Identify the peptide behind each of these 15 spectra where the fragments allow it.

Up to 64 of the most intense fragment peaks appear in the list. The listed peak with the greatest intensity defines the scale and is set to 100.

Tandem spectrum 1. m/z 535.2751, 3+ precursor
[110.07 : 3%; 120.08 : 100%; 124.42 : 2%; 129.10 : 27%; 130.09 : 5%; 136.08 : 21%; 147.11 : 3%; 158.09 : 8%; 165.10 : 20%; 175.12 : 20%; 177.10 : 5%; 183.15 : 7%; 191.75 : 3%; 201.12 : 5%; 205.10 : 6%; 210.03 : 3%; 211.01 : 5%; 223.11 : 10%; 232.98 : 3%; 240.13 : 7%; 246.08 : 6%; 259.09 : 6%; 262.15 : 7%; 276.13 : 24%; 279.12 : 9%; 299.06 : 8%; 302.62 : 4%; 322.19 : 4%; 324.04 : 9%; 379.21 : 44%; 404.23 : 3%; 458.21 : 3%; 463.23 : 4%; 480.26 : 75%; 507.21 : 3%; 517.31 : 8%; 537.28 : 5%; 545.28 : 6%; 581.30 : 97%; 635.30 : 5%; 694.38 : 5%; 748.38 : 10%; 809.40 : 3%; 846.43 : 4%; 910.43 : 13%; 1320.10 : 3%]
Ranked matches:
1. FQKLYDDLTTGFR, probability 0.99
Explained intensity: 70%; Backbone bonds with an ion: 9 of 12
Peak labels:
120.08	Imm-F
581.30	y5
480.26	y4
379.21	y3
276.13	b2
136.08	Imm-Y
175.12	y1
910.43	b7
158.09	y1-NH3
517.31	b4
205.10	internal-GF
694.38	y6
177.10	internal-GF-CO
322.19	y2
463.23	y4-NH3
404.23	b3
507.21	internal-LYDD

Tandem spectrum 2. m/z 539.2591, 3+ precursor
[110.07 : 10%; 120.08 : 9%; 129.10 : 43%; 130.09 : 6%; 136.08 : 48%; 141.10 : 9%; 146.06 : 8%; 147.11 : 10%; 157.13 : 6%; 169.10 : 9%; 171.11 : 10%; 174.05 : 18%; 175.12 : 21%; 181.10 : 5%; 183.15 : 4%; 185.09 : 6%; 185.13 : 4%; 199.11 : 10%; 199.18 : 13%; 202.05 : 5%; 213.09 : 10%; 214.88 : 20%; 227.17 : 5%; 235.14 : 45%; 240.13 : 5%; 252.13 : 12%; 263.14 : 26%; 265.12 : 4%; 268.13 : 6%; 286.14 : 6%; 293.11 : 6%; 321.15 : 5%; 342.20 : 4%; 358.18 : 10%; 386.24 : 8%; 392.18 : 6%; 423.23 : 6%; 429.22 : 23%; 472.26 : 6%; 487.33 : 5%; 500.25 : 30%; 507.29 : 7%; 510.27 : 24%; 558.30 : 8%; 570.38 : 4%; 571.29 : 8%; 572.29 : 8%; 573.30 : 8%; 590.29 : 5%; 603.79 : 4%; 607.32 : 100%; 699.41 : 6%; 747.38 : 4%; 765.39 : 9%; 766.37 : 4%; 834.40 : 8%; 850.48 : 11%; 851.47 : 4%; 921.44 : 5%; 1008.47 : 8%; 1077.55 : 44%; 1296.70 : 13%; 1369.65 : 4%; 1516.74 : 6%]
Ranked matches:
1. VYEPTSSSGTPSTFR, probability 0.99
Explained intensity: 47%; Backbone bonds with an ion: 8 of 14; Organism: Brachypodium distachyon
Peak labels:
607.32	y5
136.08	Imm-Y
235.14	a2
263.14	b2
510.27	y4
175.12	y1
171.11	internal-PT-CO
199.11	internal-PT
120.08	Imm-F
765.39	y7
834.40	y8-H2O
1008.47	y10-H2O
293.11	internal-YE
185.09	internal-PS
268.13	internal-PTS-H2O
286.14	internal-PTS
392.18	b3
423.23	y3
590.29	b5
921.44	y9-H2O
181.10	internal-PT-H2O
747.38	y7-H2O
603.79	y12-H2O(2+)
265.12	internal-YE-CO

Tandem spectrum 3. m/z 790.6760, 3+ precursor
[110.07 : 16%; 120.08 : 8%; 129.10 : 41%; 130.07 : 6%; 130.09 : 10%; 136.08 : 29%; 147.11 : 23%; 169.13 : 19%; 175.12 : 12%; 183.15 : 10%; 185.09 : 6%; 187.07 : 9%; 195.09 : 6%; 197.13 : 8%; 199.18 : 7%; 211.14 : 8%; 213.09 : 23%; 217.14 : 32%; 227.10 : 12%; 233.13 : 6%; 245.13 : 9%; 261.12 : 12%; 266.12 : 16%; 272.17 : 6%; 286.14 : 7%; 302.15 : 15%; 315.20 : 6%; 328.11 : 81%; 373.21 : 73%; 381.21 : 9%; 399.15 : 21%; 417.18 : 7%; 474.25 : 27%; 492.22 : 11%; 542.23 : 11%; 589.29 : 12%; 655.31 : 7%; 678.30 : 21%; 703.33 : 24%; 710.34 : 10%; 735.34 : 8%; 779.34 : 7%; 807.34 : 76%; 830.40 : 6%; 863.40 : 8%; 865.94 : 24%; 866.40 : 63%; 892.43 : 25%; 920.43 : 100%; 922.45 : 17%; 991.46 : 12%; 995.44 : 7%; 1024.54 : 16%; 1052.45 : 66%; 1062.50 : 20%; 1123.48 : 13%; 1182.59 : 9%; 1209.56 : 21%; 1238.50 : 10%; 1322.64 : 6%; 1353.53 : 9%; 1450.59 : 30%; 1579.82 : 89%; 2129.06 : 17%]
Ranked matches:
1. AGHPEWELPDDAGEYNDTPEK, probability 0.99
Explained intensity: 68%; Backbone bonds with an ion: 16 of 20; Organism: Brachypodium distachyon
Peak labels:
920.43	b8
328.11	internal-PDD
807.34	b7
373.21	y3
1052.45	y9
866.40	y7
129.10	y1-H2O
1450.59	y13
136.08	Imm-Y
474.25	y4
892.43	a8
703.33	y6
147.11	y1
213.09	internal-PD
678.30	b6
399.15	internal-PDDA
266.12	b3
110.07	Imm-H
1123.48	y10
589.29	y5
227.10	internal-PE
492.22	b5
542.23	internal-PEWE
1238.50	y11
183.15	internal-LP-CO
130.09	y1-NH3
1353.53	y12
187.07	internal-DA
211.14	internal-LP
655.31	internal-PEWEL
286.14	y5-H2O(2+)
995.44	y8
195.09	internal-GH
185.09	internal-PD-CO

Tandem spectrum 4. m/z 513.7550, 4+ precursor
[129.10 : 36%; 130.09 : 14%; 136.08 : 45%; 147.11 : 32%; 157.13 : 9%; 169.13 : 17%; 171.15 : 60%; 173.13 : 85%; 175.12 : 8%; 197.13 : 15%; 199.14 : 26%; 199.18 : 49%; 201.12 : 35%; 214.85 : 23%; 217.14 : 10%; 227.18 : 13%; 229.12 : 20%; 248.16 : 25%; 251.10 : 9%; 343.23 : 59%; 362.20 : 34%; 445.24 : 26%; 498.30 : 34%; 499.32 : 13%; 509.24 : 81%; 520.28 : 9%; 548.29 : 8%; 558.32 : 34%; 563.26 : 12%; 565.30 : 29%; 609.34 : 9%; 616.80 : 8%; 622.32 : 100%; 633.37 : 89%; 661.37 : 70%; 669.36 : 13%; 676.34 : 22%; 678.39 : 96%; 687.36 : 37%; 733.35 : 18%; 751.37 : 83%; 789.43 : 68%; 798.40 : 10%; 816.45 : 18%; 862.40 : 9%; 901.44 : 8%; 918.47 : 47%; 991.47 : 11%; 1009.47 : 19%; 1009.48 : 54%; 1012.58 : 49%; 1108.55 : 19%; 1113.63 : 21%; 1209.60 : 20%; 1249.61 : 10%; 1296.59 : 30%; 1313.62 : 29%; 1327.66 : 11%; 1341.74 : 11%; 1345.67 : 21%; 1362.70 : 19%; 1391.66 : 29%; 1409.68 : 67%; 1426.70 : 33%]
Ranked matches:
1. SLLDDEAVTVGGTNHSHATK, probability 0.90
Explained intensity: 16%; Backbone bonds with an ion: 6 of 19; Organism: Brachypodium distachyon
Peak labels:
173.13	a2
1009.48	y10
129.10	y1-H2O
201.12	b2
147.11	y1
248.16	y2
1209.60	y12
1108.55	y11
130.09	y1-NH3
991.47	y10-H2O

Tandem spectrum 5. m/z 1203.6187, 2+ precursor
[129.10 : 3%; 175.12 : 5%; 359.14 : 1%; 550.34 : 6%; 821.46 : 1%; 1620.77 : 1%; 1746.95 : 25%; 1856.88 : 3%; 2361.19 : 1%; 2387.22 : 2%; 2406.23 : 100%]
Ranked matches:
1. (ac)-AAASTTDGGVGAILTAGERDYLVR, probability 0.60
2. none of these, probability 0.40
Peak labels:
2406.23	prec
1746.95	y17
550.34	y4
175.12	y1

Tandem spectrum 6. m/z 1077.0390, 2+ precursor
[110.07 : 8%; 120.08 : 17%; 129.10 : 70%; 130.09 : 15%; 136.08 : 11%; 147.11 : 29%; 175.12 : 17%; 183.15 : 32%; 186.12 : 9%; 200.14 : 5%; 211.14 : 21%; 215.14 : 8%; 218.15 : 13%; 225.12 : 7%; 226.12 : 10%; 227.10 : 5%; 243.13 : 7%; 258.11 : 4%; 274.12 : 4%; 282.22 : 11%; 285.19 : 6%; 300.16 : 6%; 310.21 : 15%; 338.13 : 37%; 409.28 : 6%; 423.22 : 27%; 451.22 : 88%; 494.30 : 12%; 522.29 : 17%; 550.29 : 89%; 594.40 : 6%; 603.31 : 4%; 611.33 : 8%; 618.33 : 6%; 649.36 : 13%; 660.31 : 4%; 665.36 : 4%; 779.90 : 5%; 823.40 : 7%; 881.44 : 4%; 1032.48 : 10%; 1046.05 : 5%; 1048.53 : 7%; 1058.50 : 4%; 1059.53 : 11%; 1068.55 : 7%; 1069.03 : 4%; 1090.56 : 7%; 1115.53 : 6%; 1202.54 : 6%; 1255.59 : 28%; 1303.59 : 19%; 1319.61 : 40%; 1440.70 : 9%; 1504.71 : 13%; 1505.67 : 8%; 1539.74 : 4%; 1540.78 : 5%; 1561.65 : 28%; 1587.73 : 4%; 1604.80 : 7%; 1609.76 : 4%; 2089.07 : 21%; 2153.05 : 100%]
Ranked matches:
1. (pyro)-QEPLVVGKPSTFMM(ox)DYLAK, probability 0.45
2. (pyro)-QEPLVVGKPSTFM(ox)MDYLAK, probability 0.45
Organism: Brachypodium distachyon
Peak labels (top candidate):
550.29	b5
451.22	b4
129.10	y1-H2O
1319.61	y11
338.13	b3
147.11	y1
423.22	a4
522.29	a5
120.08	Imm-F
310.21	internal-PLV
130.09	y1-NH3
649.36	b6
218.15	y2
1504.71	y13
494.30	y4
136.08	Imm-Y
823.40	y7-CH4SO
409.28	internal-PLVV
285.19	internal-VGK
594.40	internal-PLVVGK
200.14	y2-H2O
660.31	y11(2+)

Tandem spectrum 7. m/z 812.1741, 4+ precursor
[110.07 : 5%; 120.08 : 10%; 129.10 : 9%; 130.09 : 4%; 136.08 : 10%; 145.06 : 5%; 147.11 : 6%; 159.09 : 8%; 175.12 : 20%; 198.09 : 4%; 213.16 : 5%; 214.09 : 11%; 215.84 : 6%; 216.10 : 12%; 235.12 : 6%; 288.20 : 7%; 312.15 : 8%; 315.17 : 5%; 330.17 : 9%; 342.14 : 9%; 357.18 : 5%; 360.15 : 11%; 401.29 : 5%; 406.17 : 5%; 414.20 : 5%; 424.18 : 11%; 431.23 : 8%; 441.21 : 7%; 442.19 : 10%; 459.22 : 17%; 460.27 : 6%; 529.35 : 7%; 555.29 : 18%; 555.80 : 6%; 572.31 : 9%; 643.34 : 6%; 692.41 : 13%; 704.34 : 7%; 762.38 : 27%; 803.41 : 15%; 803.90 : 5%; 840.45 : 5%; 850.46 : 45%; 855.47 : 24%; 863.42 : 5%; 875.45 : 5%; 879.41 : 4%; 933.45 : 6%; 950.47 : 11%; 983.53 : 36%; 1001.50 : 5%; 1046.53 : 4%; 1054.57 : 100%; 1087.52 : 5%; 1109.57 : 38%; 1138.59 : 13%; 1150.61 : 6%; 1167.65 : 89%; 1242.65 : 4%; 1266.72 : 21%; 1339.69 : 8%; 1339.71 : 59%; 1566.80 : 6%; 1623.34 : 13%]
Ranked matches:
1. AGGHSSDGKQSVLDKVITVLDERTQVAYGSK, probability 0.60
2. none of these, probability 0.40
Peak labels:
1054.57	b21(2+)
1138.59	y10
1623.34	prec(2+)
136.08	Imm-Y
129.10	y1-H2O
1566.80	b16
147.11	y1
110.07	Imm-H
840.45	b17(2+)
130.09	y1-NH3

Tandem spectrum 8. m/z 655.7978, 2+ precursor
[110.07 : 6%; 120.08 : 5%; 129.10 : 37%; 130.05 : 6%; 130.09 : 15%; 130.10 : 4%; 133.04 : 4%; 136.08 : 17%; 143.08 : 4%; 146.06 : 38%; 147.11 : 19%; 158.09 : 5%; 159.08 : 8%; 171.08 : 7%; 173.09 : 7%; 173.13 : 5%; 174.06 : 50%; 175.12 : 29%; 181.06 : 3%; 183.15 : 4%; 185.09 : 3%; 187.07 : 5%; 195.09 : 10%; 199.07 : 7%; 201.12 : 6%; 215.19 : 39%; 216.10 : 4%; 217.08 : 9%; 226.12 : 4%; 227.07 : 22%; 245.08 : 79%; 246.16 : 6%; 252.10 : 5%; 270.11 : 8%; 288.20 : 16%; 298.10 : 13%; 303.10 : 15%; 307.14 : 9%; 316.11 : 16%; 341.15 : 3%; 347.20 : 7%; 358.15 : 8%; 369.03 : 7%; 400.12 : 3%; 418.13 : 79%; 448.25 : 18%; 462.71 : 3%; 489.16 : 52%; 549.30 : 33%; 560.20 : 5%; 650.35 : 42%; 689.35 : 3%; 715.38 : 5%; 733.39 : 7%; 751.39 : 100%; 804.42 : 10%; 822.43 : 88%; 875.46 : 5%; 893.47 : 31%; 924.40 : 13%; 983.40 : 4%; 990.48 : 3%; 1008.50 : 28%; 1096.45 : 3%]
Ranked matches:
1. (ac)-MEDAATTTTTAR, probability 0.99
Explained intensity: 74%; Backbone bonds with an ion: 11 of 11; Organism: Brachypodium distachyon
Peak labels:
751.39	y7
822.43	y8
245.08	internal-ED
418.13	b3
489.16	b4
174.06	b1
650.35	y6
146.06	a1
549.30	y5
893.47	y9
175.12	y1
1008.50	y10
227.07	internal-ED-H2O
448.25	y4
316.11	internal-EDA
303.10	b2
298.10	internal-EDA-H2O
804.42	y8-H2O
217.08	internal-ED-CO
159.08	internal-DA-CO
347.20	y3
173.09	internal-AT
733.39	y7-H2O
246.16	y2
187.07	internal-DA
560.20	b5
875.46	y9-H2O
158.09	y1-NH3
143.08	internal-AA
400.12	b3-H2O
990.48	y10-H2O

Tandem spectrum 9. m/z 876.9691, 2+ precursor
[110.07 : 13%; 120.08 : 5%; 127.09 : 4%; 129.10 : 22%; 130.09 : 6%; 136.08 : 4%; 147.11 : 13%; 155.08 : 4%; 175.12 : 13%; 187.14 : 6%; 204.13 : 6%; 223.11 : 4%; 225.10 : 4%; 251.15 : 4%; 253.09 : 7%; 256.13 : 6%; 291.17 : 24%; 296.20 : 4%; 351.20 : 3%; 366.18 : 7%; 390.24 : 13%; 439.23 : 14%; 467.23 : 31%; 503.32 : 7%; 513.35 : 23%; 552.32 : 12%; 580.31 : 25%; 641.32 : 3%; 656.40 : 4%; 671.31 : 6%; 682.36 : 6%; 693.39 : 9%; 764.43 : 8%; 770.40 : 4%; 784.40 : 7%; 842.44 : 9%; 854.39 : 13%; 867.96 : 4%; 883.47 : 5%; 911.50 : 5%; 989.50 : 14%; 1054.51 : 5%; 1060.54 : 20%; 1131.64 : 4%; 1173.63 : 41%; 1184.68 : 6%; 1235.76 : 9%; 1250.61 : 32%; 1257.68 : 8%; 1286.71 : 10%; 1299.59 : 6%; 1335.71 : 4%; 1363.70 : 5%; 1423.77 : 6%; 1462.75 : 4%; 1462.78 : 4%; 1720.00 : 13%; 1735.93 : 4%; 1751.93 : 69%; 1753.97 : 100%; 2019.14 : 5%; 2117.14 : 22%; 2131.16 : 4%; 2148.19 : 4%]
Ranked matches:
1. TLDHILAFSHDIVSGK, probability 0.99
Explained intensity: 51%; Backbone bonds with an ion: 11 of 15; Organism: Brachypodium distachyon
Peak labels:
1173.63	y11
1250.61	b11
467.23	b4
580.31	b5
291.17	y3
129.10	y1-H2O
1060.54	y10
439.23	a4
989.50	y9
147.11	y1
110.07	Imm-H
390.24	y4
552.32	a5
1286.71	y12
842.44	y8
693.39	b6
764.43	b7
503.32	y5
253.09	internal-DH
366.18	internal-LDH
130.09	y1-NH3
204.13	y2
1423.77	y13
187.14	a2
120.08	Imm-F
911.50	b8
1363.70	b12
1335.71	a12
225.10	internal-SH
1462.78	b13
867.96	prec-H2O(2+)
251.15	internal-HI

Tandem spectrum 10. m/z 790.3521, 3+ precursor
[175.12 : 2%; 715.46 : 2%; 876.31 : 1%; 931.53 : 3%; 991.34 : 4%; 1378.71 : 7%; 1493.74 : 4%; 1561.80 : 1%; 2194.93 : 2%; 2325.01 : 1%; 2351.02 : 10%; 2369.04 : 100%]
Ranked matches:
1. C(cam)AERDEDDFNGESETAVLRR, probability 0.90
Explained intensity: 91%; Backbone bonds with an ion: 5 of 19; Organism: Brachypodium distachyon
Peak labels:
2369.04	prec
1378.71	y12
1493.74	y13
991.34	b8
931.53	y8
175.12	y1
2194.93	b19
715.46	y6
876.31	b7

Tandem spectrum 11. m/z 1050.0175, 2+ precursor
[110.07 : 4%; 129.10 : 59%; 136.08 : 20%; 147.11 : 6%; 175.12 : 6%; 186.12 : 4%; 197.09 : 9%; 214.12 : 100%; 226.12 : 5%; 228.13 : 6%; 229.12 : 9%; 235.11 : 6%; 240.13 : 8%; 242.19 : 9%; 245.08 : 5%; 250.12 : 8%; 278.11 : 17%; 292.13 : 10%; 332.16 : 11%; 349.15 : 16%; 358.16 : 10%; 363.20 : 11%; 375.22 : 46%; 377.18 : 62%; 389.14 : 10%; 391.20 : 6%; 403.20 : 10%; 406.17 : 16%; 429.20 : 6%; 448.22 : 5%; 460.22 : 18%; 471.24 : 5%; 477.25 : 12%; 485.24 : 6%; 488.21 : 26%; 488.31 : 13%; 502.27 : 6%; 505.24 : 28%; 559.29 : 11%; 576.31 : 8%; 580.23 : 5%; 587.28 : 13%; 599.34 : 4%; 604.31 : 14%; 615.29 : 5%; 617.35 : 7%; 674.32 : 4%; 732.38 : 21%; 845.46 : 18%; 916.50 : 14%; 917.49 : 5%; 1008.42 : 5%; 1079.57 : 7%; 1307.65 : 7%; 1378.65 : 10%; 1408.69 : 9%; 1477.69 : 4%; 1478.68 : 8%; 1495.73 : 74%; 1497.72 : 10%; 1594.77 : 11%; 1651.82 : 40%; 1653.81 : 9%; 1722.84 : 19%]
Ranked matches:
1. VNYAGVSTNNYALDEIKEV, probability 0.99
Explained intensity: 76%; Backbone bonds with an ion: 14 of 18; Organism: Brachypodium distachyon
Peak labels:
214.12	b2
1495.73	y13
377.18	b3
375.22	y3
1651.82	y15
505.24	b5
488.21	b5-NH3
732.38	y6
136.08	Imm-Y
1722.84	y16
845.46	y7
278.11	internal-NY
349.15	internal-NYA
406.17	internal-NYAG
604.31	b6
916.50	y8
488.31	y4
587.28	b6-NH3
477.25	a5
358.16	internal-LDE
292.13	internal-YAG
1408.69	y12
197.09	b2-NH3
229.12	y2-H2O
242.19	internal-IK
576.31	a6
250.12	internal-NY-CO
1478.68	y13-NH3
1079.57	y9
617.35	y5
1307.65	y11
391.20	internal-YAGV
228.13	internal-AGV
235.11	internal-YA
429.20	internal-ALDE
448.22	b4
471.24	internal-LDEI
245.08	internal-DE
674.32	b7-NH3
599.34	y5-H2O
186.12	a2
1477.69	y13-H2O

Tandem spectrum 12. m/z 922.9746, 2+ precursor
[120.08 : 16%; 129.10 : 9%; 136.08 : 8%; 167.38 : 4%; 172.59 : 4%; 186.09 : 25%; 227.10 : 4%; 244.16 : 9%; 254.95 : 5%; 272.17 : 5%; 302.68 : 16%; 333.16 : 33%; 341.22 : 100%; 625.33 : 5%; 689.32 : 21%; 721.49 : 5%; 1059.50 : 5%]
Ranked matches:
1. ANFLSADDFEPALIPPK, probability 0.90
Explained intensity: 71%; Backbone bonds with an ion: 4 of 16
Peak labels:
341.22	y3
333.16	b3
186.09	b2
120.08	Imm-F
129.10	y1-H2O
244.16	y2
227.10	internal-EP

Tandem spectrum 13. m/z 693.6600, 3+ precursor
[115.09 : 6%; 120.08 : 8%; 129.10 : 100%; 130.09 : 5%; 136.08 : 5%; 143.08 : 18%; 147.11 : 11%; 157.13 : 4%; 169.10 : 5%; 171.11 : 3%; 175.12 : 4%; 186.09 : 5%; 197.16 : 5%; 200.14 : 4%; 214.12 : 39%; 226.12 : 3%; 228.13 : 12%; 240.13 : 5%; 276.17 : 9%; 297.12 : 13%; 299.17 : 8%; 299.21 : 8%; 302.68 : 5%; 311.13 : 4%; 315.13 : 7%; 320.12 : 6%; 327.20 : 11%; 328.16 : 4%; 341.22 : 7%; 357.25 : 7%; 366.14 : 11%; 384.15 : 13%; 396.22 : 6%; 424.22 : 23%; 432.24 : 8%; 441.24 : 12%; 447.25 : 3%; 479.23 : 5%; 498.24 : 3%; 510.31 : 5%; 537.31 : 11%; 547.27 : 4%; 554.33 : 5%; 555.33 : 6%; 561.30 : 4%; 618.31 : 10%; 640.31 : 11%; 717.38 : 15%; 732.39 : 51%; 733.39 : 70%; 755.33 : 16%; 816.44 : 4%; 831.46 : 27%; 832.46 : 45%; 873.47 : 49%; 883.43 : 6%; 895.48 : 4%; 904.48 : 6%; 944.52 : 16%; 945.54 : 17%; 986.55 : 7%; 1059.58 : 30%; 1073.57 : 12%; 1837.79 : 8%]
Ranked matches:
1. KIGFDLDYDEKDTSYNR, probability 0.90
Explained intensity: 8%; Backbone bonds with an ion: 7 of 16
Peak labels:
755.33	y6
640.31	y5
120.08	Imm-F
1837.79	y15
299.21	b3
883.43	y7
136.08	Imm-Y
175.12	y1
561.30	b5

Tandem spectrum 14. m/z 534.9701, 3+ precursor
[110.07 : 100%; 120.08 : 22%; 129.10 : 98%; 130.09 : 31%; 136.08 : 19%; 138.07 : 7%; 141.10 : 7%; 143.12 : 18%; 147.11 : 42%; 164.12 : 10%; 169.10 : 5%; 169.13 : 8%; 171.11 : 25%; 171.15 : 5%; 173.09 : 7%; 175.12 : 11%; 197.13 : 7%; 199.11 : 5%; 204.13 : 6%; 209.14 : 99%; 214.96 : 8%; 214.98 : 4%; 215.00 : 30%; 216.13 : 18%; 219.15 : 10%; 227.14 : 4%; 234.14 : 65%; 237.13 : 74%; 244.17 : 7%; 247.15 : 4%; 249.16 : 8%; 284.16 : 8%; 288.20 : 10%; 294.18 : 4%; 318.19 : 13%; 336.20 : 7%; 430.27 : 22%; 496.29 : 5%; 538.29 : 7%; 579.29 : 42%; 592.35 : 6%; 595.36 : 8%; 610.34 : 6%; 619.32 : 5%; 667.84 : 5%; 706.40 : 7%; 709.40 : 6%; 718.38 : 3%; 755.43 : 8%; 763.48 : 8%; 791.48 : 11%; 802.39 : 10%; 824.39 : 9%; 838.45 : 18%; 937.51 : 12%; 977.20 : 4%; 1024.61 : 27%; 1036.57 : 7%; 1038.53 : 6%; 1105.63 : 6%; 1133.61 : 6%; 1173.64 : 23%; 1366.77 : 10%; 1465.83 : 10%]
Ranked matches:
1. HVVQDLRPEVPVSK, probability 0.99
Explained intensity: 65%; Backbone bonds with an ion: 8 of 13; Organism: Brachypodium distachyon
Peak labels:
110.07	Imm-H
209.14	a2
129.10	y1-H2O
237.13	b2
234.14	y2
579.29	b5
147.11	y1
130.09	y1-NH3
1024.61	y9
1173.64	b10
430.27	y4
216.13	y2-H2O
318.19	b3-H2O
1465.83	y13
1366.77	y12
284.16	internal-PVS
755.43	y7
169.13	internal-VP-CO
336.20	b3
197.13	internal-VP
496.29	internal-LRPE

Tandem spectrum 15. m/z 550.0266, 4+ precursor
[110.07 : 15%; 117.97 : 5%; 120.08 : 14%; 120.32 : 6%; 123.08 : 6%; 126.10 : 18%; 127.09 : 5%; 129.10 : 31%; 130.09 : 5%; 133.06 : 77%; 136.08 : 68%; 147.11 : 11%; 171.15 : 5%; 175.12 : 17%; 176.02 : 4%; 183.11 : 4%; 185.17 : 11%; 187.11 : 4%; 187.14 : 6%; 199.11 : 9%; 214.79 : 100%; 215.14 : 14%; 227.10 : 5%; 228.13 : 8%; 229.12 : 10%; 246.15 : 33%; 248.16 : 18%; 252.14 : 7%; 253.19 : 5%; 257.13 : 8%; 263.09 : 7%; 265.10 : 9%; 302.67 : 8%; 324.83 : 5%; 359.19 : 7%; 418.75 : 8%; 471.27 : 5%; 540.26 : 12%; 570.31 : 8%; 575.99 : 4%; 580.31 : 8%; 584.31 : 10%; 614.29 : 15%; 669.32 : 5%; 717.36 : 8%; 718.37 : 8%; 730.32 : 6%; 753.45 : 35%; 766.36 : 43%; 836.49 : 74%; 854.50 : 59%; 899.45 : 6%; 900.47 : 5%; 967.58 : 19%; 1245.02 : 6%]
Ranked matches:
1. AGVKDYRLTYYTPEYETK, probability 0.90
Explained intensity: 24%; Backbone bonds with an ion: 7 of 17
Peak labels:
136.08	Imm-Y
766.36	y6
129.10	y1-H2O
248.16	y2
540.26	y4
147.11	y1
584.31	b10(2+)
228.13	b3
359.19	y3-H2O
130.09	y1-NH3
669.32	y5

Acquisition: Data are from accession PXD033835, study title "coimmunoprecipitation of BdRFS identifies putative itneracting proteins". The material is from Brachypodium distachyon. The peptides result from digestion with trypsin. Run on Q Exactive HF. Fragment peaks have been charge-reduced to 1+ wherever their charge could be determined.